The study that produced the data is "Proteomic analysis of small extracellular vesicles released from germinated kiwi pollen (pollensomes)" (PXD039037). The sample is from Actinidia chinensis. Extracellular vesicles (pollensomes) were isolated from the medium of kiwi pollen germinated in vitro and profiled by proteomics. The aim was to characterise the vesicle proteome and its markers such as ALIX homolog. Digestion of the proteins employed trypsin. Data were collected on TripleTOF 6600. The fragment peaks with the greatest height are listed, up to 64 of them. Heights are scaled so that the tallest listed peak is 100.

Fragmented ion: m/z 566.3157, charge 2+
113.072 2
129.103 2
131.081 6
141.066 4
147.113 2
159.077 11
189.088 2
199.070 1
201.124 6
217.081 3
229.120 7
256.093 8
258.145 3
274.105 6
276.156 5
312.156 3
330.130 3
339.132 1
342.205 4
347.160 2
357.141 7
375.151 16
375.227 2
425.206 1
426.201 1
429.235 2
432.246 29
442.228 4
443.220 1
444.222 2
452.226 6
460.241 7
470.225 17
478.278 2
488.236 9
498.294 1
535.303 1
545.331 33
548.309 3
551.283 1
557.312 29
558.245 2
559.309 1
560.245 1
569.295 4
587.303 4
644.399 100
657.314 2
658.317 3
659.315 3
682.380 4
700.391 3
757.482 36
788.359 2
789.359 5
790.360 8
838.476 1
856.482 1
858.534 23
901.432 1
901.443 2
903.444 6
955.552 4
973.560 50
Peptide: GTDTIVLGVEK - very high, 99%
Elemental formula: C49H86N12O18 | Calculated monoisotopic mass: 1130.6183 Da | Intensity explained: 86% | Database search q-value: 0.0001 | Observed mass: 1130.617 Da | Order taken from the database: G1-T2
Labelled peaks: 147.113 [y_1], 276.156 [y_2], 375.227 [y_3], 432.246 [y_4], 545.331 [y_5], 644.399 [y_6], 757.482 [y_7], 858.534 [y_8], 973.560 [y_9], 159.077 [b_2], 274.105 [b_3], 375.151 [b_4], 488.236 [b_5], 587.303 [b_6], 700.391 [b_7], 856.482 [b_9], 129.103 [y_1-18], 258.145 [y_2-18], 955.552 [y_9-18], 478.278 [y_9-18^2], 141.066 [b_2-18], 256.093 [b_3-18], 357.141 [b_4-18], 470.225 [b_5-18], 569.295 [b_6-18], 682.380 [b_7-18], 838.476 [b_9-18], 131.081 [a_2], 460.241 [a_5], 559.309 [a_6], 557.312 [precursor-18^2], 189.088 [internal TD-28], 199.070 [internal TD-18], 201.124 [internal VE-28], 217.081 [internal TD], 229.120 [internal VE], 429.235 [internal DTIV]